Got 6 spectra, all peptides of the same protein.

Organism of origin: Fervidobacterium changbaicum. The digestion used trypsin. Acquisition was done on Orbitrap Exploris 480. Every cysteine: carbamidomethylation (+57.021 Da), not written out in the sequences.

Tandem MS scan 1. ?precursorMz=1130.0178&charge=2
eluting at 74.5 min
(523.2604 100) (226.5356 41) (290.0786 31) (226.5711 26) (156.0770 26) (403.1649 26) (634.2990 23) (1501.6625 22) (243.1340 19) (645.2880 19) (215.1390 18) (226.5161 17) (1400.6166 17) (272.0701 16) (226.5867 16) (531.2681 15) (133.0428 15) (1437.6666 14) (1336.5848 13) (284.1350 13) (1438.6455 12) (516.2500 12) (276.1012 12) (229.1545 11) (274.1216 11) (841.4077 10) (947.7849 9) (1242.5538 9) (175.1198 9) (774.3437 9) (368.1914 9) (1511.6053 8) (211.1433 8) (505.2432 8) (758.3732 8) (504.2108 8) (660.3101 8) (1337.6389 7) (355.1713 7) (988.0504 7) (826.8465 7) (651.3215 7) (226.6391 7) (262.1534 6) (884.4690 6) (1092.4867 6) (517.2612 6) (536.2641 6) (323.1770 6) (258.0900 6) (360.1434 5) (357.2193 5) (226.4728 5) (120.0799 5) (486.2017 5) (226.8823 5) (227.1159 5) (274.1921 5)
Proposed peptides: {"ELLCEITGTDDM[Oxidation]TLQPAAGAH": "98%"}
Identified fragments: y1 156.0770; y2 227.1159; y3 284.1350; y4 355.1713; y6 523.2604; y7 651.3215; y12 1242.5538; y14 1400.6166; y15 1501.6625; b2 243.1340; b4 516.2500; b5 645.2880; b6 758.3732; y7-NH3 634.2990; y15-CH4SO 1437.6666; b7-H2O 841.4077; a2 215.1390; int CE-H2O 272.0701; int LC 274.1216; int CE 290.0786; int QPAA 368.1914; int LCE 403.1649; int CEIT 504.2108; immonium C(cam) 133.0428

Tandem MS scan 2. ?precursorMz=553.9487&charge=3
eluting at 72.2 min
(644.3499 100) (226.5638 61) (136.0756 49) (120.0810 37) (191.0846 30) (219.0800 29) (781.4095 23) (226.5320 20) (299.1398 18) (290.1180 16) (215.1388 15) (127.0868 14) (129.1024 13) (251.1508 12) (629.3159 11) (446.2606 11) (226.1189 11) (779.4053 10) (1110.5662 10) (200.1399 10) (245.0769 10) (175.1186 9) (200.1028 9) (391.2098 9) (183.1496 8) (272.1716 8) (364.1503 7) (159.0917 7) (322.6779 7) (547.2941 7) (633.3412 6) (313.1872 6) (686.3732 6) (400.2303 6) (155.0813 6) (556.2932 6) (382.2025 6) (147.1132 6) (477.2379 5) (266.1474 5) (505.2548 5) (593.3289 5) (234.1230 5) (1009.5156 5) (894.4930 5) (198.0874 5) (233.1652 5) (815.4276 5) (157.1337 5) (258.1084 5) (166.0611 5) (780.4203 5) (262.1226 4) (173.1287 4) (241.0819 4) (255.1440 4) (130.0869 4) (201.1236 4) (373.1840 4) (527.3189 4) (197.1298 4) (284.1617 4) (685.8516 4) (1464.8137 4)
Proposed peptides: {"M[Oxidation]AALFTDIHPFQPR": "99%"}
Identified fragments: y1 175.1186; y2 272.1716; y3 400.2303; y4 547.2941; y5 644.3499; y5 2+ 322.6779; y6 781.4095; y6 2+ 391.2098; y7 894.4930; y8 1009.5156; y8 2+ 505.2548; y9 1110.5662; y10 2+ 629.3159; y11 2+ 685.8516; b2 219.0800; b3 290.1180; y2-NH3 255.1440; b2-CH4SO 155.0813; b3-CH4SO 226.1189; b8-CH4SO 815.4276; a2 191.0846; a3 262.1226; int IH 251.1508; int FTD 364.1503; int PFQ 373.1840; immonium F 120.0810

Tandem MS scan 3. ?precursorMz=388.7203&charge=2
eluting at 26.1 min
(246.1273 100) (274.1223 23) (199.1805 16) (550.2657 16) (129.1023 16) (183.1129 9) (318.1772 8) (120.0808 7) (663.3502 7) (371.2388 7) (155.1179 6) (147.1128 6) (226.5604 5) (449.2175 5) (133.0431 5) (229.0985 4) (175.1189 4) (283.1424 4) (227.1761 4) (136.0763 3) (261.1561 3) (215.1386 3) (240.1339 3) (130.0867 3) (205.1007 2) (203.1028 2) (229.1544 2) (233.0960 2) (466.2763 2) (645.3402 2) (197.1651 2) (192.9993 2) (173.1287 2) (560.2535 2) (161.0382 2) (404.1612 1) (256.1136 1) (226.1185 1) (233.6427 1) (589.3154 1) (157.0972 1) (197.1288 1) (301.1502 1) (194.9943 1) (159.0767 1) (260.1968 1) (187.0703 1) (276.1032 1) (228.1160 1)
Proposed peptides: {"ILTMGNK": "99%"}
Identified fragments: y1 147.1128; y2 261.1561; y3 318.1772; y4 449.2175; y5 550.2657; y6 663.3502; b2 227.1761; y1-H2O 129.1023; y1-NH3 130.0867; y3-NH3 301.1502; y6-H2O 645.3402; a2 199.1805; int TMGN 404.1612

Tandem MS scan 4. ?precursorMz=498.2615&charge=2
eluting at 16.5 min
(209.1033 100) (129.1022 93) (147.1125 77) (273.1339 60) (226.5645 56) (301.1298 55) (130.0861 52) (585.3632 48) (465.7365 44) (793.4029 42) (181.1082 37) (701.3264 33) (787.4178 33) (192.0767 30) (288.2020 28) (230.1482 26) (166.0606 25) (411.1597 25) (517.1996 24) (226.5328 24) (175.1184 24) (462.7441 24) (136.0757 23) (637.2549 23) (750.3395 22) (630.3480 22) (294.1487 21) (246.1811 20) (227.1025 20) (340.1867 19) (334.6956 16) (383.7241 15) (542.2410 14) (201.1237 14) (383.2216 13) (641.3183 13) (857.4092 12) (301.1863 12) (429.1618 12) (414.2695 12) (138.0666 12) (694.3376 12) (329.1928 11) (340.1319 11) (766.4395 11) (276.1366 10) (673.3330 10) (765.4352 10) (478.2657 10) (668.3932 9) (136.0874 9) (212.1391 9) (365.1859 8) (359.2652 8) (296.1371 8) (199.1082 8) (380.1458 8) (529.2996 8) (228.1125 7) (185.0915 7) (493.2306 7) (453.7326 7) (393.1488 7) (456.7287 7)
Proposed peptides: {"AHSDPELVK": "99%"}
Identified fragments: y1 147.1125; y2 246.1811; y3 359.2652; y5 585.3632; y7 787.4178; y8 2+ 462.7441; b2 209.1033; b3 296.1371; b4 411.1597; b6 637.2549; b7 750.3395; y1-H2O 129.1022; y1-NH3 130.0861; y8-H2O 2+ 453.7326; b4-H2O 393.1488; a2 181.1082; int PEL 340.1867; int SDPE 429.1618

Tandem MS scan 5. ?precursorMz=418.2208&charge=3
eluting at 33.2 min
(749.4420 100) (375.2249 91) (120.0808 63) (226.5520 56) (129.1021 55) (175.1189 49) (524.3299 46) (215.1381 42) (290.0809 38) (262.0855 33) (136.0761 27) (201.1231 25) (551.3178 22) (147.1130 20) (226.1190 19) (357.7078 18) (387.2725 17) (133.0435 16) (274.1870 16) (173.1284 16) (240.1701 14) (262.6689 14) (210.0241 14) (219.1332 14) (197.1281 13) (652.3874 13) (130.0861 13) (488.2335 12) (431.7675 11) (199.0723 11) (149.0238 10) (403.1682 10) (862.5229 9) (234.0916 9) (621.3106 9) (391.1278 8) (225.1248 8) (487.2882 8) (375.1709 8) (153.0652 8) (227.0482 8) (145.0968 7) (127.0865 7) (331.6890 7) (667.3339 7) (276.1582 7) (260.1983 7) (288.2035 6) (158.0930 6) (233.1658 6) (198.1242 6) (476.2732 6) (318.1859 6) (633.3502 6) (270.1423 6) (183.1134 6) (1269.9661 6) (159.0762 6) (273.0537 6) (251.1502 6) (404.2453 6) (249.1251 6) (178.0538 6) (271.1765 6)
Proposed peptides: {"TCEIPQHLVR": "99%"}
Identified fragments: y1 175.1189; y2 274.1870; y3 387.2725; y4 524.3299; y4 2+ 262.6689; y5 652.3874; y6 749.4420; y6 2+ 375.2249; y7 862.5229; y7 2+ 431.7675; b2 262.0855; b3 391.1278; y1-NH3 158.0930; y5-NH3 2+ 318.1859; a2 234.0916; immonium C(cam) 133.0435

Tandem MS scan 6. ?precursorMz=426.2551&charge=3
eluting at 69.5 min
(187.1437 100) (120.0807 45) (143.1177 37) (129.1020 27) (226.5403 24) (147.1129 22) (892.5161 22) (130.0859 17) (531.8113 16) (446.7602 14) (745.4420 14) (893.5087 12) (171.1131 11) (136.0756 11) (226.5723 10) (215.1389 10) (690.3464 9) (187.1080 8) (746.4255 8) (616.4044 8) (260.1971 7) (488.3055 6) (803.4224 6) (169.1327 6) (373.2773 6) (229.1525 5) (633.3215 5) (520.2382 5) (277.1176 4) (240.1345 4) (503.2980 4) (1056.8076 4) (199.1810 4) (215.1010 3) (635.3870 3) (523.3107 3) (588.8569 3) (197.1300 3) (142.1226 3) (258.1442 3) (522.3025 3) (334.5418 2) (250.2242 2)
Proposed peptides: {"TLGLFEKDILK": "99%"}
Identified fragments: y1 147.1129; y2 260.1971; y3 373.2773; y3 2+ 187.1437; y4 488.3055; y5 616.4044; y6 745.4420; y7 892.5161; y7 2+ 446.7602; y8 2+ 503.2980; y9 2+ 531.8113; b2 215.1389; y1-H2O 129.1020; y1-NH3 130.0859; b2-H2O 197.1300; int LG-CO 143.1177; int LG 171.1131; int EK-H2O 240.1345; int EK 258.1442; int FE 277.1176; int FEKD 520.2382; immonium F 120.0807

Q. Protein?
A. Probable glycine dehydrogenase (decarboxylating) subunit 2 (gcvPB, A0ABX5QRC0).

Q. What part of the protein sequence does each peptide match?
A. TCEIPQHLVR (25-34), MAALFTDIHPFQPR (84-97), ELLCEITGTDDMTLQPAAGAH (112-132), TLGLFEKDILK (212-222), ILTMGNK (332-338), AHSDPELVK (443-451).

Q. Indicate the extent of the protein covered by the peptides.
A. 72 of 477 residues covered (15%).